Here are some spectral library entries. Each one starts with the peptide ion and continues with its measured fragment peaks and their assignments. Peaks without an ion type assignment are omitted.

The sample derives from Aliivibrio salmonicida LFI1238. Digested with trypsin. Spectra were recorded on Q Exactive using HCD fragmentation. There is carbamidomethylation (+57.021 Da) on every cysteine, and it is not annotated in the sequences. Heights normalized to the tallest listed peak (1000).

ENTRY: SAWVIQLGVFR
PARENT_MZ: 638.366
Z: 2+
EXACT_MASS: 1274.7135
   Product m/z      INTENSITY     Annotation
--------------------------------------------
        101.07             33     immonium Q
        120.08            250     immonium F
        131.08            110             a2
        143.12             59 internal LG-CO
        158.09             43         y1-NH3
        159.08             90             b2
        159.09           1000     immonium W
        171.11             65    internal LG
        175.12            151             y1
        242.15             47    internal IQ
        258.12             37    internal AW
        258.16            185 internal WV-CO
        286.15            104    internal WV
        305.16             53         y2-NH3
        322.19             64             y2
        345.16            396             b3
        444.22            103             b4
        478.28            170             y4
        591.36            136             y5
        702.40             32         y6-NH3
        719.42            230             y6
        832.50            393             y7
        931.57            164             y8
//
Confidence: very strong, 99%